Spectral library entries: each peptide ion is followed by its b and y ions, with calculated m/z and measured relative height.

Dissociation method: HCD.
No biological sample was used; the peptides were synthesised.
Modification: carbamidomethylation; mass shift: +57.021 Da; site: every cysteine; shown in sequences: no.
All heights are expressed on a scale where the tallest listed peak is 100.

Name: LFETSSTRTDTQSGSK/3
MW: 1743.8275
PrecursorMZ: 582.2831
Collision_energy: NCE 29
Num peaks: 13
147.113 3 y(1)
234.145 1 y(2)
261.160 12 b(2)
291.166 2 y(3)
378.198 2 y(4)
390.202 2 b(3)
540.768 2 y(10)²⁺
584.284 4 y(11)²⁺
607.305 3 y(6)
627.800 11 y(12)²⁺
678.323 34 y(13)²⁺
742.845 100 y(14)²⁺
816.379 39 y(15)²⁺

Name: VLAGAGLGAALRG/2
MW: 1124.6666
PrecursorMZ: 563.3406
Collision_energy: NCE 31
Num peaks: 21
213.160 57 b(2)
232.140 2 y(2)
284.197 10 b(3)
341.218 7 b(4)
345.224 3 y(3)
393.235 1 y(9)²⁺
412.255 4 b(5)
416.262 7 y(4)
421.746 1 y(10)²⁺
457.264 6 y(11)²⁺
469.277 6 b(6)
487.299 9 y(5)
513.806 5 y(12)²⁺
544.320 59 y(6)
582.361 3 b(7)
657.404 14 y(7)
714.426 56 y(8)
785.463 15 y(9)
842.484 52 y(10)
913.521 100 y(11)
1026.605 6 y(12)

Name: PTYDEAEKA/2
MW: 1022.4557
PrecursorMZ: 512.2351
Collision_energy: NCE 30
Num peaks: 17
199.108 75 b(2)
218.150 57 y(2)
347.193 14 y(3)
362.171 8 b(3)
413.185 3 y(7)²⁺
418.230 19 y(4)
463.709 2 y(8)²⁺
467.711 2 b(8)²⁺
477.198 38 b(4)
547.272 21 y(5)
606.241 19 b(5)
662.299 31 y(6)
677.278 20 b(6)
806.320 26 b(7)
825.362 100 y(7)
926.410 92 y(8)
934.415 2 b(8)

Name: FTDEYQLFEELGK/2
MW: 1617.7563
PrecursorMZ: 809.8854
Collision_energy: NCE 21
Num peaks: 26
147.113 9 y(1)
204.134 70 y(2)
249.123 76 b(2)
317.218 30 y(3)
364.150 28 b(3)
446.261 35 y(4)
493.193 56 b(4)
563.793 7 y(9)²⁺
575.304 52 y(5)
656.256 38 b(5)
685.827 19 y(11)²⁺
722.372 100 y(6)
736.351 26 y(12)²⁺
784.315 36 b(6)
835.456 90 y(7)
897.399 36 b(7)
963.515 89 y(8)
1044.467 17 b(8)
1126.578 79 y(9)
1173.510 12 b(9)
1255.620 26 y(10)
1302.552 14 b(10)
1370.647 90 y(11)
1415.637 18 b(11)
1471.695 9 y(12)
1472.658 5 b(12)

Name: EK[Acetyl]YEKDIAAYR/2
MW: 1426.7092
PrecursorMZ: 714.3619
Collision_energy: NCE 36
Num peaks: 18
175.119 34 y(1)
300.155 54 b(2)
338.182 11 y(2)
409.219 17 y(3)
418.735 8 y(7)²⁺
463.219 17 b(3)
480.257 42 y(4)
564.788 9 y(9)²⁺
593.341 94 y(5)
649.841 18 y(10)²⁺
708.367 82 y(6)
720.356 3 b(5)
835.383 5 b(6)
836.462 72 y(7)
948.467 6 b(7)
965.505 72 y(8)
1128.568 100 y(9)
1298.674 1 y(10)

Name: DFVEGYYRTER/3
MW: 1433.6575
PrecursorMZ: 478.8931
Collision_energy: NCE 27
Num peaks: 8
175.119 3 y(1)
263.103 15 b(2)
362.171 2 b(3)
444.222 2 y(6)²⁺
472.733 25 y(7)²⁺
537.254 62 y(8)²⁺
586.788 100 y(9)²⁺
660.323 1 y(10)²⁺

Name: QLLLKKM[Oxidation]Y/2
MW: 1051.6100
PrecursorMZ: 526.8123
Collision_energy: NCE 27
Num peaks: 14
182.081 4 y(1)
242.150 40 b(2)
329.117 14 y(2)
355.234 23 b(3)
406.241 12 y(6)²⁺
436.275 27 b(7)²⁺
457.212 24 y(3)
462.783 14 y(7)²⁺
468.318 7 b(4)
585.307 37 y(4)
698.391 49 y(5)
724.508 9 b(6)
811.475 100 y(6)
924.559 13 y(7)

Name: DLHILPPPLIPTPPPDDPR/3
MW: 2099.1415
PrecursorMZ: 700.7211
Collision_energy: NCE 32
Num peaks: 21
175.119 3 y(1)
272.172 100 y(2)
345.203 13 b(6)²⁺
348.669 3 y(6)²⁺
366.177 13 b(3)
387.199 2 y(3)
393.729 24 b(7)²⁺
397.196 23 y(7)²⁺
442.255 10 b(8)²⁺
479.261 18 b(4)
498.797 1 b(9)²⁺
592.345 27 b(5)
599.278 3 y(5)
689.398 12 b(6)
696.331 7 y(6)
786.451 1 b(7)
793.384 19 y(7)
894.432 4 y(8)
991.484 30 y(9)
996.588 11 b(9)
1109.672 6 b(10)

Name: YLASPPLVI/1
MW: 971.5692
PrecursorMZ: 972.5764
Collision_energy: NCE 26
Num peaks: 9
435.224 1 b(4)
441.307 2 y(4)
532.277 4 b(5)
538.360 100 y(5)
625.392 12 y(6)
629.329 1 b(6)
696.429 2 y(7)
742.413 8 b(7)
841.482 22 b(8)

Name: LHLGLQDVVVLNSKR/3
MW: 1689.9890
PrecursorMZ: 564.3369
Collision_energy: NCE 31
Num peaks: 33
175.119 12 y(1)
251.150 61 b(2)
303.214 2 y(2)
309.190 10 y(5)²⁺
331.703 6 b(6)²⁺
358.724 16 y(6)²⁺
364.234 19 b(3)
389.216 18 b(7)²⁺
390.246 7 y(3)
408.259 10 y(7)²⁺
421.256 5 b(4)
438.751 13 b(8)²⁺
457.793 5 y(8)²⁺
488.285 5 b(9)²⁺
504.289 48 y(4)
515.306 1 y(9)²⁺
534.340 11 b(5)
579.336 7 y(10)²⁺
617.373 72 y(5)
635.878 4 y(11)²⁺
662.398 6 b(6)
664.388 29 y(12)²⁺
716.441 100 y(6)
720.930 49 y(13)²⁺
777.425 62 b(7)
789.460 2 y(14)²⁺
815.510 66 y(7)
876.494 46 b(8)
914.578 7 y(8)
975.562 25 b(9)
1029.605 15 y(9)
1074.631 9 b(10)
1157.664 4 y(10)

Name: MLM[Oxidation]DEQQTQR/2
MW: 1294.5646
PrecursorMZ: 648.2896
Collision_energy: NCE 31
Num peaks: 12
175.119 40 y(1)
245.132 30 b(2)
303.178 14 y(2)
392.167 19 b(3)
404.225 29 y(3)
526.227 28 y(8)²⁺
532.284 38 y(4)
582.769 25 y(9)²⁺
660.342 49 y(5)
789.385 24 y(6)
904.412 100 y(7)
1051.447 64 y(8)

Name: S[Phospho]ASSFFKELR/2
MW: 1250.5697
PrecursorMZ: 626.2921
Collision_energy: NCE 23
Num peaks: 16
175.119 18 y(1)
239.043 7 b(2)
288.203 100 y(2)
326.075 8 b(3)
417.246 16 y(3)
420.242 3 y(6)²⁺
463.758 26 y(7)²⁺
507.274 89 y(8)²⁺
542.793 79 y(9)²⁺
545.341 19 y(4)
692.409 33 y(5)
835.339 4 b(7)
839.477 22 y(6)
926.509 23 y(7)
964.381 40 b(8)
1077.465 8 b(9)